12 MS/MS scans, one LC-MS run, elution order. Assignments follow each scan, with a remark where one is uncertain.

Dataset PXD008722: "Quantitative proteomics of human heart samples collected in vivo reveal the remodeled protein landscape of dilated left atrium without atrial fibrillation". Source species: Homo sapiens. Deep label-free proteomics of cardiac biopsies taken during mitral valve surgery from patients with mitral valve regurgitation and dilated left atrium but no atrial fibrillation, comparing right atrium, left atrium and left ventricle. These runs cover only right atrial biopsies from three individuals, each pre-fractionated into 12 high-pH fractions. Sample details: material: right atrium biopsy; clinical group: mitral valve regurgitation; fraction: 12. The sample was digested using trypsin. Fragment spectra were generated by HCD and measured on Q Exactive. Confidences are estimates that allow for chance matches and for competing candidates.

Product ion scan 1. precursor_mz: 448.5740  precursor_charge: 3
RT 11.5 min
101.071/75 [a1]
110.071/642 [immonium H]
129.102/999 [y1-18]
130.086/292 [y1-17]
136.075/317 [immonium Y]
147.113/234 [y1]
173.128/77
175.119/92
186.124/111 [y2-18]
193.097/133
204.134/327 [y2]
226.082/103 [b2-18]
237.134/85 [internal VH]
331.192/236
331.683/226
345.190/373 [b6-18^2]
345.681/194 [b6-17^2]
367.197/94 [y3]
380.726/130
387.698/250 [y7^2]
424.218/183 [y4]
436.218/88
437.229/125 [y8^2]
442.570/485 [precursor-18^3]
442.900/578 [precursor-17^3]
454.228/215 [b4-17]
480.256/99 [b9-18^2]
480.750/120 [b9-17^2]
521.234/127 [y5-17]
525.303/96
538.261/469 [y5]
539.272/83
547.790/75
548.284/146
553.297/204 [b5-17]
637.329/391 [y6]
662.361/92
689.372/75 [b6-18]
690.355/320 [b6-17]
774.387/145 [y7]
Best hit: QN[Deamidated]KVVHVNGYGK (probable, 95%)

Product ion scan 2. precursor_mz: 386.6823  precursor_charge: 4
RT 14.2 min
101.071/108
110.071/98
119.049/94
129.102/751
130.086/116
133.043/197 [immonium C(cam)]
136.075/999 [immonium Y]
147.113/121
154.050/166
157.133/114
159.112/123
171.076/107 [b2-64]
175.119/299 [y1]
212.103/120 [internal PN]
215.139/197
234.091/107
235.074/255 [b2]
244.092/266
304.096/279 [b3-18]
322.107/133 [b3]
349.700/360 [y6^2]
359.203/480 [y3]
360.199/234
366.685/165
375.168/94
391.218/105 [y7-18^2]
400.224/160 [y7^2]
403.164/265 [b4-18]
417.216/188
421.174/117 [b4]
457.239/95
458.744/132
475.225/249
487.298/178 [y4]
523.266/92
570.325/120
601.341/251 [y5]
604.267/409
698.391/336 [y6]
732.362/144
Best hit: SM[Oxidation]SVYC[Carbamidomethyl]TPNKPSR as its M+1 isotope (secure, 99%)

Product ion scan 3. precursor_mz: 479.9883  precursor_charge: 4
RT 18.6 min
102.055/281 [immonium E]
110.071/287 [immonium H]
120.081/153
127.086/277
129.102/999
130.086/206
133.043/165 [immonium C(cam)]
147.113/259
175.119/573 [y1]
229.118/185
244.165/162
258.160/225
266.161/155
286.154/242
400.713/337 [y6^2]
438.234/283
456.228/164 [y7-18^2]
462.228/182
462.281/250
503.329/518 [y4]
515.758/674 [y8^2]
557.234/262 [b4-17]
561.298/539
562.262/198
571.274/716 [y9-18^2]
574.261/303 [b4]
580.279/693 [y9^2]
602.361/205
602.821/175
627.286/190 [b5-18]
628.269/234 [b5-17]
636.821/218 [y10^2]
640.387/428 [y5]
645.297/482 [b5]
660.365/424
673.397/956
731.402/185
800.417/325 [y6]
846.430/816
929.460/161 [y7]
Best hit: KEW[Oxidation]NALETEC[Carbamidomethyl]HSLKR (favoured, 70%)

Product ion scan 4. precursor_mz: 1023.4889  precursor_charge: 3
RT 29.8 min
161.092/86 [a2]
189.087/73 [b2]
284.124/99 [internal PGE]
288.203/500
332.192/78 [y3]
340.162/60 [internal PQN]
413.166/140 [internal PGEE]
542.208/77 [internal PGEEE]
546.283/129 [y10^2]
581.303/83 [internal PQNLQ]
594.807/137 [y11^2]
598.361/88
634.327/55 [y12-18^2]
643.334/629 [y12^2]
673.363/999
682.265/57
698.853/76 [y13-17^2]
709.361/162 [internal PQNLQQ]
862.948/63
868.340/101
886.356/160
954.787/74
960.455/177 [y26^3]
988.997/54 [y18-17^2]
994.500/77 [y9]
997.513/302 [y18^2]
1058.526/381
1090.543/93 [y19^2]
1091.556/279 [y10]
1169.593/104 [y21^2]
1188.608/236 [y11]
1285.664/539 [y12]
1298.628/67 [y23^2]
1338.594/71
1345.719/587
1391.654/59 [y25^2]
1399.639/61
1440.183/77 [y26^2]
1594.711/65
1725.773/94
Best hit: TSPGEEEGTWPQNLQQPPPPGQHKDGQK as its M+1 isotope (probable, 90%)

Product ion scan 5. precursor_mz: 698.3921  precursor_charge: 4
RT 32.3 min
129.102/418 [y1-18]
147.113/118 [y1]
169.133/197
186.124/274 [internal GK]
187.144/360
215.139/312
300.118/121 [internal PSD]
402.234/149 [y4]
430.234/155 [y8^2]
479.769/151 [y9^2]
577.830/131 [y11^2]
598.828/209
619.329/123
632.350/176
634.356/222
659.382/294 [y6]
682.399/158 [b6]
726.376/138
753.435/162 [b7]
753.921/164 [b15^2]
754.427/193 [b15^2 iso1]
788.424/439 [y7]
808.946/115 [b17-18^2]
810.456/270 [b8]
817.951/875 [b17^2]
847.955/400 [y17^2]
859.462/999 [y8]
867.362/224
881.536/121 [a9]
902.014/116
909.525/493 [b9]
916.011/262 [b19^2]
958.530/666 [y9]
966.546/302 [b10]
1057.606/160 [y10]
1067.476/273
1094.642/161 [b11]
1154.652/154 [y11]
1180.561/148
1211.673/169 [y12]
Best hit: VRAINQAGVGKPSDLAGPVVAETRPGTK as its M+2 isotope (secure, 99%)

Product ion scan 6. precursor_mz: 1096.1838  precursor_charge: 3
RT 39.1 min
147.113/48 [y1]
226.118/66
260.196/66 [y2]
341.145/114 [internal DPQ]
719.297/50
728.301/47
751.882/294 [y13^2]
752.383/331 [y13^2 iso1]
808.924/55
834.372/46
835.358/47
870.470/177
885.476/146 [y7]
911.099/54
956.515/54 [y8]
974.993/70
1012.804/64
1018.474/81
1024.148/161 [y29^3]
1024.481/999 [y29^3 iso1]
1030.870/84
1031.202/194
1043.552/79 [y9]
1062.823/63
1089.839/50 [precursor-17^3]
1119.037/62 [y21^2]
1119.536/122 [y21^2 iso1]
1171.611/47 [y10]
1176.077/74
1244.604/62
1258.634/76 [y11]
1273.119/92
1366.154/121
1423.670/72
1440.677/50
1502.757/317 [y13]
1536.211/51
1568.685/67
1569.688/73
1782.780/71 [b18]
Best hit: VDPQDGEGHLSSDSSSALPFSQSAPQRDELK as its M+2 isotope (probable, 90%)

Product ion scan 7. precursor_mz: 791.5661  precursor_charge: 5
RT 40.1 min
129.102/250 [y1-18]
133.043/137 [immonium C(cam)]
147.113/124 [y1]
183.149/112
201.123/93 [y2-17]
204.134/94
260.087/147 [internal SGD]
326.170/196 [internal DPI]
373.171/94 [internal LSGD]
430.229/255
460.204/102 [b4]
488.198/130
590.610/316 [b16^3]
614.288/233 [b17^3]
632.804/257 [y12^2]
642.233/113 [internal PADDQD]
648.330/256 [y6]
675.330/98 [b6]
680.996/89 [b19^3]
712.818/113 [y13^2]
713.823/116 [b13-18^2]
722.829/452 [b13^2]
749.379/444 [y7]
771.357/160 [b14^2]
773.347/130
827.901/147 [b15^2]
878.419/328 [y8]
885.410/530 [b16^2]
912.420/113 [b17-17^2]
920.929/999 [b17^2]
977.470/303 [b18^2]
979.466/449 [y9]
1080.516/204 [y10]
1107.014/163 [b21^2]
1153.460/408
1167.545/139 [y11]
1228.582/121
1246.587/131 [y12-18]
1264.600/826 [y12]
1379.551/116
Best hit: KSEDSKKPADDQDPIDALSGDLDSC[Carbamidomethyl]PSTTETSQNTAK as its M+2 isotope (secure, 99%)

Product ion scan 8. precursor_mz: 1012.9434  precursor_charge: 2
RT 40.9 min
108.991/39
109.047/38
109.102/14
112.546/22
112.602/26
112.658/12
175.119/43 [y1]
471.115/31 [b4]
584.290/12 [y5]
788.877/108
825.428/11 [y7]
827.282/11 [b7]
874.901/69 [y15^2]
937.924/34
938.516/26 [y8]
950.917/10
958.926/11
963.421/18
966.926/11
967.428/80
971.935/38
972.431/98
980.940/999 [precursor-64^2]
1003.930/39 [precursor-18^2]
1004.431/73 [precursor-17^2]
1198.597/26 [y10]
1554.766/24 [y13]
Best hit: M[Oxidation]EGDLNEMEIQLSHANR plus a sodium ion in place of a proton (+21.982 Da), site not determined (uncertain, 40%)

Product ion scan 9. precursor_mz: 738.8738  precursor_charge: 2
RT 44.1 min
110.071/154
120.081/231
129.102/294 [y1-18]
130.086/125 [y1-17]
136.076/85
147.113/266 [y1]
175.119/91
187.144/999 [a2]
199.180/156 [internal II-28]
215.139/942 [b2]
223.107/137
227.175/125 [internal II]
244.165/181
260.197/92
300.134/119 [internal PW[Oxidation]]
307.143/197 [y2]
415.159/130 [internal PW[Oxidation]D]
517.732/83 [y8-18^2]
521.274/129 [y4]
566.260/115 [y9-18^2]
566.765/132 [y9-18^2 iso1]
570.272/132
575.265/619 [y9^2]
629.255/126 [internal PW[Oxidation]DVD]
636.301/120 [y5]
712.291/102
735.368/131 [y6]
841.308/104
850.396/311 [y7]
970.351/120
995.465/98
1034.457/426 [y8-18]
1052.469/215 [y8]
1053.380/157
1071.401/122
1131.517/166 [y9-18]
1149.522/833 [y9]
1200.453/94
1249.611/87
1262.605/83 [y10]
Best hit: TIIPW[Oxidation]DVDTIC[Carbamidomethyl]K (probable, 90%)

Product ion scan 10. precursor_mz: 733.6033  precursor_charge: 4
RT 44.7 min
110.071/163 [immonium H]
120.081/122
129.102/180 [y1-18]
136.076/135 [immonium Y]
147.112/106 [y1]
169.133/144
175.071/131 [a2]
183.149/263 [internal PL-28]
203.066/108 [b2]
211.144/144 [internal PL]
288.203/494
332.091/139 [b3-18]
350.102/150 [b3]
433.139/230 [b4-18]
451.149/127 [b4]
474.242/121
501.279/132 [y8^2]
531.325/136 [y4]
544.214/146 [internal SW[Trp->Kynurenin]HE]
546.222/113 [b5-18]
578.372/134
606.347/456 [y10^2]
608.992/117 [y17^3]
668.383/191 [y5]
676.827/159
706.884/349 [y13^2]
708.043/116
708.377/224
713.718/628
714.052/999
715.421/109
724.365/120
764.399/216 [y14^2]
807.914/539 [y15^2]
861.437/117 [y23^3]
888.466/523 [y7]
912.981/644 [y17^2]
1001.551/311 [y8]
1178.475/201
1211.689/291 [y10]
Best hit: DSM[Oxidation]TISW[Trp->Kynurenin]HEPLSDGGSPILGYHVERK (probable, 85%)

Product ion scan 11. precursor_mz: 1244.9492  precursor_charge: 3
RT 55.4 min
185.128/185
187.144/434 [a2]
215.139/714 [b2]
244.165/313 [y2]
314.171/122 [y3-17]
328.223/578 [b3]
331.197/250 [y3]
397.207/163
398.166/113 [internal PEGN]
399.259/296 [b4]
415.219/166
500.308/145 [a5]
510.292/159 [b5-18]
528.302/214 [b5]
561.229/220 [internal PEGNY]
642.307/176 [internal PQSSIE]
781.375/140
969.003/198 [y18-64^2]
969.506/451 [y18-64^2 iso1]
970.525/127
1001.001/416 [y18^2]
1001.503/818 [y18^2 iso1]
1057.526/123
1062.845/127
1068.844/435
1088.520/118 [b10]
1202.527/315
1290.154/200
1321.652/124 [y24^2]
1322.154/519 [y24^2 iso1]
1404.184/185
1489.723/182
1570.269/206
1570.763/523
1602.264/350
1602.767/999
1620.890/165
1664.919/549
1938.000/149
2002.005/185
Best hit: TLLAEPEGNYPQSSIEPPM[Oxidation]HSYLTSVAEEVLSPK as its M+3 isotope (uncertain, 55%)

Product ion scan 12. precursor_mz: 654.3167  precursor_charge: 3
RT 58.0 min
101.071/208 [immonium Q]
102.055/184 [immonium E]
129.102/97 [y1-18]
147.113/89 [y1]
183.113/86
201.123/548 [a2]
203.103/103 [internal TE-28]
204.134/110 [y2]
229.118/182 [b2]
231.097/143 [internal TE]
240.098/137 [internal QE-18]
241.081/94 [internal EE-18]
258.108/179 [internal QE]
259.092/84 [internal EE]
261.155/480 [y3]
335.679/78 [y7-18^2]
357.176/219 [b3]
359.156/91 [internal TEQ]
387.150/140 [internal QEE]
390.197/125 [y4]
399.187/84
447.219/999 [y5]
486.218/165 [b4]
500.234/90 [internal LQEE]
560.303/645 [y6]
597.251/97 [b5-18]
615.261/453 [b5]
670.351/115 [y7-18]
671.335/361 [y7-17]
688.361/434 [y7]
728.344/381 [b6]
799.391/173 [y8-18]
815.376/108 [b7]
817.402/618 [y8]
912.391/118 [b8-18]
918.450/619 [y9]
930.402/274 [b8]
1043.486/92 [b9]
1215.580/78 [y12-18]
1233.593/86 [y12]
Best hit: N[Deamidated]LQEEISDLTEQLGEGGK (secure, 99%)